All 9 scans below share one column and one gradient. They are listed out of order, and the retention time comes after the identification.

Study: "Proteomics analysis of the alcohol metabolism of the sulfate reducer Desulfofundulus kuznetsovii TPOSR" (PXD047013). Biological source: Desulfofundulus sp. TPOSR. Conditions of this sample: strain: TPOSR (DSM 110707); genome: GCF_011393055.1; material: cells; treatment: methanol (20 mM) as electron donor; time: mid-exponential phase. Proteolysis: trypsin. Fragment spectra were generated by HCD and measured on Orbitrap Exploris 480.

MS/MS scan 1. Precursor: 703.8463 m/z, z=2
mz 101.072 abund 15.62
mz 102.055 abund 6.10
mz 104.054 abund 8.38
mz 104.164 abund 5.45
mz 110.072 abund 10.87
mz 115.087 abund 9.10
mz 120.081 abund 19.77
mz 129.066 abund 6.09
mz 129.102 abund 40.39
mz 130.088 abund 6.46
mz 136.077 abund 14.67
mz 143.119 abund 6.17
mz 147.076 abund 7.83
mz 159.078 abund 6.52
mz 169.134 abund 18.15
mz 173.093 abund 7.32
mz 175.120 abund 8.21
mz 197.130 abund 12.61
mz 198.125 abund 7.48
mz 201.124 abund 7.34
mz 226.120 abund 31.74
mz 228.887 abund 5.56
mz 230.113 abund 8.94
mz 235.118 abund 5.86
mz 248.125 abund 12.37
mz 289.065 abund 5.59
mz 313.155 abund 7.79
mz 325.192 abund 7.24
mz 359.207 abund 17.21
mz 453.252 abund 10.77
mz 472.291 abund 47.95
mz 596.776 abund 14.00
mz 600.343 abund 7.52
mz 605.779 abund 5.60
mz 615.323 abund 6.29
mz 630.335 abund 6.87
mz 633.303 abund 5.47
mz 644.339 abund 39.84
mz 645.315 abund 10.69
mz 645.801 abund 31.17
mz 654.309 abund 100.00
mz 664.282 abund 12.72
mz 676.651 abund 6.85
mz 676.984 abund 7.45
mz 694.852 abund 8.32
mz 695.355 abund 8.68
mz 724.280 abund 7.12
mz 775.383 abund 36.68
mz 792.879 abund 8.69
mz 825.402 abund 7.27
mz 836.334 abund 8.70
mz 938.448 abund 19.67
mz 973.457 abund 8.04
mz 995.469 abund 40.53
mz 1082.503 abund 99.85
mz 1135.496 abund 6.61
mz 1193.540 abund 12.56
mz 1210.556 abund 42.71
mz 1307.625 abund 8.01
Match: VPQSGYMGDLPSR (confidence 0.99)
Annotated peaks: 654.309 (y12(2+)), 1082.503 (y10), 472.291 (y4), 1210.556 (y11), 995.469 (y9), 644.339 (y6), 775.383 (y7), 226.120 (internal PQ), 645.801 (y12-NH3(2+)), 938.448 (y8), 169.134 (a2), 359.207 (y3), 101.072 (imm. Q), 136.077 (imm. Y), 596.776 (y11-H2O(2+)), 664.282 (internal PQSGYM), 197.130 (b2), 1193.540 (y11-NH3), 104.054 (imm. M), 175.120 (y1), 1307.625 (y12), 313.155 (internal PQS), 198.125 (internal PQ-CO), 325.192 (b3), 605.779 (y11(2+))
Elution time: 22.5 minutes

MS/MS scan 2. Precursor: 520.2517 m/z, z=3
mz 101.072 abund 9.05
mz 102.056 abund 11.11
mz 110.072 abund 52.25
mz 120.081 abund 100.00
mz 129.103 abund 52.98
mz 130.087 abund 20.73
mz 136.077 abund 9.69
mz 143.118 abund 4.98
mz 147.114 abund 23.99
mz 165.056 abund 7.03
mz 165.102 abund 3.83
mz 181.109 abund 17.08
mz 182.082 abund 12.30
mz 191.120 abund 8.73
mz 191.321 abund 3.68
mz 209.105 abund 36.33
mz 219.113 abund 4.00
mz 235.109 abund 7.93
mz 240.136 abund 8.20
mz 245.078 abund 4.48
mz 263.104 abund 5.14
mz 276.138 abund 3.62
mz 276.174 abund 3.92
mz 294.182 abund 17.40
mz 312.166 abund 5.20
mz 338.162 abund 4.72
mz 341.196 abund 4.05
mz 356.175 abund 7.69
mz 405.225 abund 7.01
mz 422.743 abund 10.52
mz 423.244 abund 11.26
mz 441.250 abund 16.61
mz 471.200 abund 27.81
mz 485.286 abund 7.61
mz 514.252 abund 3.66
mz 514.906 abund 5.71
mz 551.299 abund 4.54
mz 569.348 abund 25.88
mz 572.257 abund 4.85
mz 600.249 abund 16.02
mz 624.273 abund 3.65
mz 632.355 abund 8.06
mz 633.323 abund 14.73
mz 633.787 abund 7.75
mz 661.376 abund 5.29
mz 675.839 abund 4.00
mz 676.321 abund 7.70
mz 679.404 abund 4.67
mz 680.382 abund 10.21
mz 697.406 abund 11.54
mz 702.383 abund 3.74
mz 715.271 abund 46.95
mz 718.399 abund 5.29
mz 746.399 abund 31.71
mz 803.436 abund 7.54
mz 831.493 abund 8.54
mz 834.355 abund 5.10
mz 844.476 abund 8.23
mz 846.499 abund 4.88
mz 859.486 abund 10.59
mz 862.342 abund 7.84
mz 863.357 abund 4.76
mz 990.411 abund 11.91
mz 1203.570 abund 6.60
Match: HAFDEDFQKFFK (confidence 0.99)
Annotated peaks: 120.081 (imm. F), 129.103 (y1-H2O), 110.072 (imm. H), 715.271 (b6), 209.105 (b2), 471.200 (b4), 569.348 (y4), 147.114 (y1), 130.087 (y1-NH3), 294.182 (y2), 181.109 (a2), 441.250 (y3), 600.249 (b5), 990.411 (b8), 697.406 (y5), 423.244 (y3-H2O), 102.056 (imm. E), 422.743 (y6(2+)), 680.382 (y5-NH3), 101.072 (imm. Q), 191.120 (internal AF-CO), 844.476 (y6), 235.109 (internal FD-CO), 862.342 (b7), 356.175 (b3), 1203.570 (y9), 263.104 (internal FD), 338.162 (b3-H2O), 551.299 (internal FQKF), 245.078 (internal DE), 219.113 (internal AF), 276.174 (y2-H2O), 514.252 (precursor-H2O(3+)), 624.273 (b10-H2O(2+)), 276.138 (internal FQ)
Elution time: 31.1 minutes

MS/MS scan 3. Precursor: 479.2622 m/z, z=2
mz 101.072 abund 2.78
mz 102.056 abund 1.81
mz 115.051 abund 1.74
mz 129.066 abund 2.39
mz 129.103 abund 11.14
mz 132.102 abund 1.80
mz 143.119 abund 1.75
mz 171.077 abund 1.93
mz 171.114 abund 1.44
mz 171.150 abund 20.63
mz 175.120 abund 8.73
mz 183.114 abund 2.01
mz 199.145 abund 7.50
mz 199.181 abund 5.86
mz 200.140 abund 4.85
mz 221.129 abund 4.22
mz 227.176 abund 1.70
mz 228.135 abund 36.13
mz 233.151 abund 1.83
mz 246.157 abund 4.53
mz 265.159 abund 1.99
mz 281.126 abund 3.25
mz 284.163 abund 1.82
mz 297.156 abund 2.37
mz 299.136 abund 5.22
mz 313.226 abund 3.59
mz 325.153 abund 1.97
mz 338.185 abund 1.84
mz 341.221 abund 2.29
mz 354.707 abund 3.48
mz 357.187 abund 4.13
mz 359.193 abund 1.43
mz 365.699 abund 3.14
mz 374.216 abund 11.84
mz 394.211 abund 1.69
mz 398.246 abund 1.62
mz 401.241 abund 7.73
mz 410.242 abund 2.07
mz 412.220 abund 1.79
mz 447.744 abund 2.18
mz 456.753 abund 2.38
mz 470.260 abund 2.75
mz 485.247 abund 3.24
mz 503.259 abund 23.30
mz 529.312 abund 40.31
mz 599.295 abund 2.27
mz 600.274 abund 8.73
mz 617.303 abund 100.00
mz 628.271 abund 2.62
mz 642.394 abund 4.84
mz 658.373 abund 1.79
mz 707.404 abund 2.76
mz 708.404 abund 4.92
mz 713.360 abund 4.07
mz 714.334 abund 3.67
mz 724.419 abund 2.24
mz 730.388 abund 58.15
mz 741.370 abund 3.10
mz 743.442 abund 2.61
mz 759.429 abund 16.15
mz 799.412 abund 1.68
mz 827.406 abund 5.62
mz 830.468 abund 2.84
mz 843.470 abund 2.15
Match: GGLLNEQAR (confidence 0.99)
Annotated peaks: 617.303 (y5), 730.388 (y6), 228.135 (b3), 503.259 (y4), 374.216 (y3), 175.120 (y1), 600.274 (y5-NH3), 199.181 (internal LL-CO), 200.140 (a3), 246.157 (y2), 357.187 (y3-NH3), 713.360 (y6-NH3), 313.226 (a4), 485.247 (y4-H2O), 365.699 (y6(2+)), 101.072 (imm. Q), 470.260 (precursor-H2O(2+)), 341.221 (b4), 599.295 (y5-H2O), 843.470 (y7), 102.056 (imm. E), 143.119 (internal GL-CO), 115.051 (b2), 227.176 (internal LL), 171.114 (internal GL)
Elution time: 14.2 minutes

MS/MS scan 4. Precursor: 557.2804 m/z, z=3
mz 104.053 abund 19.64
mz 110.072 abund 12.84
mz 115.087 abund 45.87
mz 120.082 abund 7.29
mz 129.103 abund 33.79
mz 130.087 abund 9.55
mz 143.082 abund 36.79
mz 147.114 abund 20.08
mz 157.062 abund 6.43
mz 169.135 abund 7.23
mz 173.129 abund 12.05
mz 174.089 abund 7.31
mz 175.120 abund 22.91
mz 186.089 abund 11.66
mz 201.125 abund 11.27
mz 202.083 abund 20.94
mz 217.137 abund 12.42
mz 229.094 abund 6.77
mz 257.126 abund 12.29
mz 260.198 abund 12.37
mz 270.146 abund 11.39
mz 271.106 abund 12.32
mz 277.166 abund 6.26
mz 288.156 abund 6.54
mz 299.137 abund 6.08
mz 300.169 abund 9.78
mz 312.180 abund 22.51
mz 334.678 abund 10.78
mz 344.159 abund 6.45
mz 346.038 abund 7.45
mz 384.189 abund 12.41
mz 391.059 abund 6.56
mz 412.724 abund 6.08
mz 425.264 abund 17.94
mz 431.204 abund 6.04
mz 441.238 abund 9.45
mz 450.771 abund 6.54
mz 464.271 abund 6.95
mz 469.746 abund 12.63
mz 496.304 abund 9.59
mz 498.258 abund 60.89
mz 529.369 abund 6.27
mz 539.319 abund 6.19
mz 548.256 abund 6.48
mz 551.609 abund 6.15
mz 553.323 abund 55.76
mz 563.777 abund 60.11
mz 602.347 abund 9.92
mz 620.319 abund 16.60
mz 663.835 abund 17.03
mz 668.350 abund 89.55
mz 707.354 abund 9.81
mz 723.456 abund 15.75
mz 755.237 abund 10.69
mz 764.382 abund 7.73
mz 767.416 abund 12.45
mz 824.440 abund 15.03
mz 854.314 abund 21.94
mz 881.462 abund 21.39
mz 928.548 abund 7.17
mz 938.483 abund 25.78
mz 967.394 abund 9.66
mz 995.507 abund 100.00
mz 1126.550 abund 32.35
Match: AANSSLMGGGGVDGAIHR (confidence 0.90)
Annotated peaks: 995.507 (y11), 668.350 (y6), 498.258 (y11(2+)), 563.777 (y12(2+)), 553.323 (y5), 115.087 (a2), 143.082 (b2), 1126.550 (y12), 938.483 (y10), 175.120 (y1), 312.180 (y2), 881.462 (y9), 202.083 (internal NS), 104.053 (imm. M), 425.264 (y3), 663.835 (y14(2+)), 620.319 (y13(2+)), 824.440 (y8), 110.072 (imm. H), 469.746 (y10(2+)), 767.416 (y7), 257.126 (b3), 173.129 (internal SL-CO), 186.089 (internal AN), 270.146 (internal SSL-H2O), 201.125 (internal SL), 334.678 (y6(2+)), 707.354 (y15(2+)), 496.304 (y4), 441.238 (y9(2+)), 764.382 (y16(2+)), 174.089 (internal NS-CO), 229.094 (internal GGGG), 288.156 (internal SSL), 344.159 (b4), 277.166 (y5(2+)), 412.724 (y8(2+))
Elution time: 18.7 minutes

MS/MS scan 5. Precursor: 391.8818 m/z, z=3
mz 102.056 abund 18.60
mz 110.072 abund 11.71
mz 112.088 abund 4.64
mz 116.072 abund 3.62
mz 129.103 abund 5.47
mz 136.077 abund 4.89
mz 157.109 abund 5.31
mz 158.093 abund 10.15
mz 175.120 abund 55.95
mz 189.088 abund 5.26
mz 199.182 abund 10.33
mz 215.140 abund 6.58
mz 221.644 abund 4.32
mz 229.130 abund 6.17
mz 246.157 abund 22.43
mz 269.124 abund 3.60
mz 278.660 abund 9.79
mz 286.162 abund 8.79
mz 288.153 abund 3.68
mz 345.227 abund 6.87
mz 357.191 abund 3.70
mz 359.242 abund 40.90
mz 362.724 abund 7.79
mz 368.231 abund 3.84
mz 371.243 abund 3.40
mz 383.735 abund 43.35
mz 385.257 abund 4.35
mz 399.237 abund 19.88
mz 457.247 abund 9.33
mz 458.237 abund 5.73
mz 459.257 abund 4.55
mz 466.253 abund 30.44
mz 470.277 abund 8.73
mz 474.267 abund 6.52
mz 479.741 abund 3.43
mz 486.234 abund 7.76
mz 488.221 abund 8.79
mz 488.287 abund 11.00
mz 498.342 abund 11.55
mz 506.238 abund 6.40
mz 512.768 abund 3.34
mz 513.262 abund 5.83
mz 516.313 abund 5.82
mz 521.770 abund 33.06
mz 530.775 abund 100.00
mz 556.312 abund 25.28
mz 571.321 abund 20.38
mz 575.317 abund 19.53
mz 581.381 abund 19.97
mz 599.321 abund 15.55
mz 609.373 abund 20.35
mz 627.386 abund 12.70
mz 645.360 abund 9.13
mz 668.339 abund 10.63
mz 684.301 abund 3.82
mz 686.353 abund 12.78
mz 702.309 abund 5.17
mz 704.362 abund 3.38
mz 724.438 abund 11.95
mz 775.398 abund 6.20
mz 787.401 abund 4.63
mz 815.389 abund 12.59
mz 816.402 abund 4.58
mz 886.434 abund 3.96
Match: LERAESELAR (confidence 0.99)
Annotated peaks: 530.775 (y9(2+)), 175.120 (y1), 359.242 (y3), 521.770 (y9-H2O(2+)), 466.253 (y8(2+)), 246.157 (y2), 571.321 (a5), 399.237 (b3), 575.317 (y5), 102.056 (imm. E), 599.321 (b5), 686.353 (b6), 815.389 (b7), 488.287 (y4), 668.339 (b6-H2O), 158.093 (y1-NH3), 457.247 (y8-H2O(2+)), 470.277 (b4), 486.234 (internal ERAE), 215.140 (a2), 775.398 (y7), 229.130 (y2-NH3), 157.109 (y1-H2O), 112.088 (imm. R-NH3), 787.401 (a7), 357.191 (internal ERA), 371.243 (a3), 704.362 (y6)
Elution time: 10.5 minutes

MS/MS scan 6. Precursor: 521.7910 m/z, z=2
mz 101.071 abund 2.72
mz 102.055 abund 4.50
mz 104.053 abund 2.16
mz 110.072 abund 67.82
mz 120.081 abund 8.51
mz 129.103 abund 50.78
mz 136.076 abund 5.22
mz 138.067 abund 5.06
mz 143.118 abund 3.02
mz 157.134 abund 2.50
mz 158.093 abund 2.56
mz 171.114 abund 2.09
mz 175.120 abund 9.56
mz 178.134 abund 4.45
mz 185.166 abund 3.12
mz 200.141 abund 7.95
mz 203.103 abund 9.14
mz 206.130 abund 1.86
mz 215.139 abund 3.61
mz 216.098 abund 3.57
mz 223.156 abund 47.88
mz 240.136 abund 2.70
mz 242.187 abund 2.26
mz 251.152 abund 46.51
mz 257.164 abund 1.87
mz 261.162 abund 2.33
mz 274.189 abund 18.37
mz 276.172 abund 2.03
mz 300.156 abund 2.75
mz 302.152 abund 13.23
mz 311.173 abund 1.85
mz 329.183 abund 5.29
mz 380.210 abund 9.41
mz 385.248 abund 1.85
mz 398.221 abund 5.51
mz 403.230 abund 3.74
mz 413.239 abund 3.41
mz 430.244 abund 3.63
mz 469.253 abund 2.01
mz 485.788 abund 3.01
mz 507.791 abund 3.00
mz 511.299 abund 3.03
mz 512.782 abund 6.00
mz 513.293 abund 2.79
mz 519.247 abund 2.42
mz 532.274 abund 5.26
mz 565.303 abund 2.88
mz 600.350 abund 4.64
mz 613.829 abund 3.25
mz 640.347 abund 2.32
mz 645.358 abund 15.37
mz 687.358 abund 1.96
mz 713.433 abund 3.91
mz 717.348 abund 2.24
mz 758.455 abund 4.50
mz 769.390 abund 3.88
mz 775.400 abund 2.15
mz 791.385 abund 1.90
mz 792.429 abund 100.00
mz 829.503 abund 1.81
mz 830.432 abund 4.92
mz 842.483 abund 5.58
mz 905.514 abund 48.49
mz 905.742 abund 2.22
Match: HLFLEEVR (confidence 0.99)
Annotated peaks: 792.429 (y6), 110.072 (imm. H), 905.514 (y7), 223.156 (a2), 251.152 (b2), 274.189 (y2), 645.358 (y5), 175.120 (y1), 380.210 (b3-H2O), 120.081 (imm. F), 512.782 (precursor-H2O(2+)), 398.221 (b3), 532.274 (y4), 102.055 (imm. E), 769.390 (b6), 403.230 (y3), 158.093 (y1-NH3), 519.247 (internal FLEE), 261.162 (internal LF), 640.347 (b5), 775.400 (y6-NH3), 257.164 (y2-NH3)
Elution time: 22.6 minutes

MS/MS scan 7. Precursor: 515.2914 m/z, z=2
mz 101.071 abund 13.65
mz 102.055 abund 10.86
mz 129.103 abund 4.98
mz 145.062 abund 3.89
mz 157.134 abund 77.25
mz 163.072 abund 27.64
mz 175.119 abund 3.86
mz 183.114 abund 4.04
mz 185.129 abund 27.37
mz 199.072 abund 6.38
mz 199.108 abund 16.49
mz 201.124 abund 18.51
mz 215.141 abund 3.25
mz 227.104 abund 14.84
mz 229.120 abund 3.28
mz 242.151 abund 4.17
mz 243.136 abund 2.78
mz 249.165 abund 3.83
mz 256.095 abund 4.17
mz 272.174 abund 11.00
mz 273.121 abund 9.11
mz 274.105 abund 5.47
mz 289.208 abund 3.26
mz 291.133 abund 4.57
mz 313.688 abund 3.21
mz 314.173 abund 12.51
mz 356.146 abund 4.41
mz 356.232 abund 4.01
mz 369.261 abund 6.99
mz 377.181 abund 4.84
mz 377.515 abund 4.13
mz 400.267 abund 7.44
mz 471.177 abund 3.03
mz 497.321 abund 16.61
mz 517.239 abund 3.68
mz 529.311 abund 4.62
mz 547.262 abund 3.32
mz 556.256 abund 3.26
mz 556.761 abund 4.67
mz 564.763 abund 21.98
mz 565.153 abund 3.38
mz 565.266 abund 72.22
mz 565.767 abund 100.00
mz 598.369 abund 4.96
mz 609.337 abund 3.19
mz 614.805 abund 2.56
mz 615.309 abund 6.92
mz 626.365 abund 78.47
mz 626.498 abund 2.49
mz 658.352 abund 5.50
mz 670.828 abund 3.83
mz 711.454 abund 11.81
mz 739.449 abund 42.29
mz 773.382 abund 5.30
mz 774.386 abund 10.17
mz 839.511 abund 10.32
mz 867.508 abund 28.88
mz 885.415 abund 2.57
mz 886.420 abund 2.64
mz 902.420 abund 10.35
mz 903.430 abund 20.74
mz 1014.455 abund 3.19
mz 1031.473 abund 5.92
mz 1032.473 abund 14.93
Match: RVLQEIQSG (confidence 0.99)
Annotated peaks: 626.365 (b5), 739.449 (b6), 867.508 (b7), 163.072 (y2), 497.321 (b4), 101.071 (imm. Q), 711.454 (a6), 102.055 (imm. E), 839.511 (a7), 273.121 (y3-H2O), 369.261 (b3), 274.105 (y3-NH3), 598.369 (a5), 291.133 (y3), 145.062 (y2-H2O), 249.165 (b4(2+)), 313.688 (b5(2+)), 609.337 (b5-NH3)
Elution time: 14.8 minutes

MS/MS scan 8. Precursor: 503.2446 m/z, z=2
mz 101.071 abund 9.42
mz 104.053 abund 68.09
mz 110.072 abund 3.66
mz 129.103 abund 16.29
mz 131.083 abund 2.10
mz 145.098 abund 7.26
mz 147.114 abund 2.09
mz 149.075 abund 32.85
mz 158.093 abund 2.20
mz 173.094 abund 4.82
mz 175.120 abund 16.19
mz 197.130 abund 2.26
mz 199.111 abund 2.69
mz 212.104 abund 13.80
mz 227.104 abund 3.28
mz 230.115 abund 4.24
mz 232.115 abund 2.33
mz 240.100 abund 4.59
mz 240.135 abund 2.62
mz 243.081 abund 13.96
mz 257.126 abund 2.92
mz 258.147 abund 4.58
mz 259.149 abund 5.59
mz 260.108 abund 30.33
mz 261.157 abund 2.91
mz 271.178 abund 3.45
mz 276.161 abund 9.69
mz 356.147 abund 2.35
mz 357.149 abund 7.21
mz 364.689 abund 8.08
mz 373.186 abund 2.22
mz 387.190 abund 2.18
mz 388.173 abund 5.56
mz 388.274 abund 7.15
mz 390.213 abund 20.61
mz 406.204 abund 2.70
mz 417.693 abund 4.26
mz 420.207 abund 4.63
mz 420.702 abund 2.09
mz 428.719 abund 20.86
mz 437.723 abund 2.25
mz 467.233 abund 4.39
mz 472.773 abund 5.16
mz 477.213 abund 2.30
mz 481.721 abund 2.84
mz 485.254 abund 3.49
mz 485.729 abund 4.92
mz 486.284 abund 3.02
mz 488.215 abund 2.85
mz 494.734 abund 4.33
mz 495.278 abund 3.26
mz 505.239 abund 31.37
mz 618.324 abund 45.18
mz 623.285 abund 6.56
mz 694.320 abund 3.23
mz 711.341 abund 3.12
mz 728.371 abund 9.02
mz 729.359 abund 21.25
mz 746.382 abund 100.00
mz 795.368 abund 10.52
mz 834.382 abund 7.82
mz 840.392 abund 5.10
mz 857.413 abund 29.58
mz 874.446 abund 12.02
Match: MQQLDNTR (confidence 0.99)
Annotated peaks: 746.382 (y6), 104.053 (imm. M), 618.324 (y5), 505.239 (y4), 260.108 (b2), 857.413 (y7-NH3), 729.359 (y6-NH3), 428.719 (y7-H2O(2+)), 390.213 (y3), 175.120 (y1), 243.081 (b2-NH3), 874.446 (y7), 101.071 (imm. Q), 728.371 (y6-H2O), 364.689 (y6-H2O(2+)), 494.734 (precursor-NH3(2+)), 257.126 (internal QQ), 488.215 (y4-NH3), 232.115 (a2), 437.723 (y7(2+)), 373.186 (y3-NH3), 158.093 (y1-NH3)
Elution time: 10.0 minutes

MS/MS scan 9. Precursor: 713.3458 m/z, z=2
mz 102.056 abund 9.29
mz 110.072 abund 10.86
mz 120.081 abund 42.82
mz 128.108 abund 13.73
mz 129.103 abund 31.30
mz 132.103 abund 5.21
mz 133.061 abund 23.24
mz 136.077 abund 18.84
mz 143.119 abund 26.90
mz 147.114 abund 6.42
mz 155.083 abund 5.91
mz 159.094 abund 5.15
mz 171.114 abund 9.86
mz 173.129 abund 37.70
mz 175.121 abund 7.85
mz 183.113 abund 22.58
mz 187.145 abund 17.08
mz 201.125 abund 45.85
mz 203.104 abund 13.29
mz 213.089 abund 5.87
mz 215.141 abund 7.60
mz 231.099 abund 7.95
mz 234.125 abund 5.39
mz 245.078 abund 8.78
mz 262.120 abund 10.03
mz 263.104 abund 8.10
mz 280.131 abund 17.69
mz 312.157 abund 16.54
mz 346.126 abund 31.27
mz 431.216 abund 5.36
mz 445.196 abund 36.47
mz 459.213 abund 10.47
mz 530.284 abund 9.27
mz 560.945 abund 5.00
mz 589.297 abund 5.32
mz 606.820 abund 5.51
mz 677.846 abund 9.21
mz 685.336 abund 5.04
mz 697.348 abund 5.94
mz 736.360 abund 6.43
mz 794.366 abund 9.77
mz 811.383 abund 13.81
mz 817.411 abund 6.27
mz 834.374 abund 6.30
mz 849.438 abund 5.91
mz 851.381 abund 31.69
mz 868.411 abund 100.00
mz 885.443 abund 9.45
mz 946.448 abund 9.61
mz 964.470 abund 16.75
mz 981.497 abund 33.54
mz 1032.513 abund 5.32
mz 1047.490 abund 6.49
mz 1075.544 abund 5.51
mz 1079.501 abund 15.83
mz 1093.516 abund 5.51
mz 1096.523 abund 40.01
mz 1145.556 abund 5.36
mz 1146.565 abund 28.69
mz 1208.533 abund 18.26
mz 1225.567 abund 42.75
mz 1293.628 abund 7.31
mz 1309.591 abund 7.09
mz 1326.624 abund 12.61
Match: VTEDIGNRFNFN (confidence 0.99)
Annotated peaks: 868.411 (y7), 201.125 (b2), 120.081 (imm. F), 1225.567 (y10), 1096.523 (y9), 173.129 (a2), 445.196 (b4), 981.497 (y8), 851.381 (y7-NH3), 346.126 (internal TED), 1146.565 (b10), 143.119 (internal IG-CO), 133.061 (y1), 183.113 (b2-H2O), 1208.533 (y10-NH3), 280.131 (y2), 964.470 (y8-NH3), 312.157 (b3-H2O), 1079.501 (y9-NH3), 811.383 (y6), 203.104 (internal TE-CO), 1326.624 (y11), 459.213 (internal TEDI), 262.120 (y2-H2O), 171.114 (internal IG), 794.366 (y6-NH3), 885.443 (b8), 102.056 (imm. E), 245.078 (internal ED), 263.104 (y2-NH3), 231.099 (internal TE), 1293.628 (b11), 1309.591 (y11-NH3), 697.348 (y5), 213.089 (internal TE-H2O), 1032.513 (b9)
Elution time: 27.1 minutes